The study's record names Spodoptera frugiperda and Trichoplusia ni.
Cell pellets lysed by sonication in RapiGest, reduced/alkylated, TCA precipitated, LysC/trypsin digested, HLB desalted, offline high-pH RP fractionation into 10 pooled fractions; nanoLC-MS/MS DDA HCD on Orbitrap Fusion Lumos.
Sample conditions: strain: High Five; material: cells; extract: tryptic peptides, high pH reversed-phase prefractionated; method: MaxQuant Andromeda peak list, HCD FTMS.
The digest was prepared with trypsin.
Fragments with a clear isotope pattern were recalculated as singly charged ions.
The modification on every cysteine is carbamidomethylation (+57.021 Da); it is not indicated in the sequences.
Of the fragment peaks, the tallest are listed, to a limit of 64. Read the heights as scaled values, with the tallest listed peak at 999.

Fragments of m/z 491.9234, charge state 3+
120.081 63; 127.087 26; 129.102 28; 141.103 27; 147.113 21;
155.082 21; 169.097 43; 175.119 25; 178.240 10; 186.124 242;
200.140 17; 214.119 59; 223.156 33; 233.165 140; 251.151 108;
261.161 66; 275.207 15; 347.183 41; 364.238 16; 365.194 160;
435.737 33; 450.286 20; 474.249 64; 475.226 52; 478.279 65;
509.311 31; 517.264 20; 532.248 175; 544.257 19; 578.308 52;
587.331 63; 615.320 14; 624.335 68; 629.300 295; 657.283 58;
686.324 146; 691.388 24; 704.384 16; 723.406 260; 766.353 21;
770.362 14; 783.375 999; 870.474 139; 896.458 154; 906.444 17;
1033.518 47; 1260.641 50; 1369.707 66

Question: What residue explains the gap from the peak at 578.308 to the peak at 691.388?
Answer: The spacing comes out at 113.080. That corresponds to leucine or isoleucine (L/I), residue mass 113.084.

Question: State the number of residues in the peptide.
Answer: Residues: 14.

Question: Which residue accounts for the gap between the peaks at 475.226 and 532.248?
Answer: The step is 57.022; glycine (G) has residue mass 57.021 and matches it.

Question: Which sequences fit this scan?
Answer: NVNIHLPGPGGNER (confidence 0.99)

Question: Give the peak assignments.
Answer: y1+ at 175.119 | y4+ at 475.226 | y5+ at 532.248 | y6+ at 629.300 | y7+ at 686.324 | y8+ at 783.375 | y9+ at 896.458 | y10+ at 1033.518 | y10++ at 517.264 | y12+ at 1260.641 | b2+ at 214.119 | b5+ at 578.308 | b6+ at 691.388 | y8-NH3+ at 766.353 | a2+ at 186.124 | int. PG-CO at 127.087 | int. PG at 155.082 | int. IH-CO at 223.156 | int. IH at 251.151 | int. NIH at 365.194 | int. NIHL at 478.279

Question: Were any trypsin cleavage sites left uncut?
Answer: No missed cleavages.

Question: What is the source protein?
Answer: Lariat debranching enzyme isoform X1 (LOC113501358, A0A7E5WC40, Trichoplusia ni), residues 293 to 306.

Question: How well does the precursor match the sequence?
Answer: The theoretical value, m/z 491.9234, yields a relative error of 0.0 ppm.